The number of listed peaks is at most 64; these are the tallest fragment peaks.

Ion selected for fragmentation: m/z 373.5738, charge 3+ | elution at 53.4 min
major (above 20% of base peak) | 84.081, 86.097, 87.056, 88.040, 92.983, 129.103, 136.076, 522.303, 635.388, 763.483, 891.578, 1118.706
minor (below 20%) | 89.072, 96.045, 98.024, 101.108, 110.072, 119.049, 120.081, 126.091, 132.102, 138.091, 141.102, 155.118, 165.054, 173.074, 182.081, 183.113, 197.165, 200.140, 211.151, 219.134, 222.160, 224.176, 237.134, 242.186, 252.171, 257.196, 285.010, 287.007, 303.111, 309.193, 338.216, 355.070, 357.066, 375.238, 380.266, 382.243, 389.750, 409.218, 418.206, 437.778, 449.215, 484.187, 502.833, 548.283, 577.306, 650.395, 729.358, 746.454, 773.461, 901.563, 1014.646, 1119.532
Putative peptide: NLKKLFRSL
Match probability: 99%
Chemical formula: C52H91N15O12; Precursor mass error: +2.1 ppm; Matched intensity: 53%; Bond coverage: 8 of 8; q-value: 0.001; Precursor neutral mass: 1117.700 Da; Order taken from the database: none
Annotation:
84.081	imm(K-NH3)
86.097	imm(L/I)
87.056	a(1)
101.108	imm(K)
120.081	imm(F)
132.102	y(1)
200.140	a(2)
219.134	y(2)
242.186	int. LK
257.196	int. KK
309.193	y(5)-H2O 2+
338.216	b(3)-H2O
375.238	y(3)
382.243	y(6) 2+
437.778	y(7)-NH3 2+
502.833	y(8) 2+
522.303	y(4)
635.388	y(5)
746.454	y(6)-NH3
763.483	y(6)
891.578	y(7)
1118.706	prec

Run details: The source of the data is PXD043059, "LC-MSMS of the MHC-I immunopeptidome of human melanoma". The sample analysed here came from Homo sapiens. The sample: extract: MHC class I immunoprecipitated peptides. The peptides were analyzed without enzymatic digestion. Data were collected on orbitrap.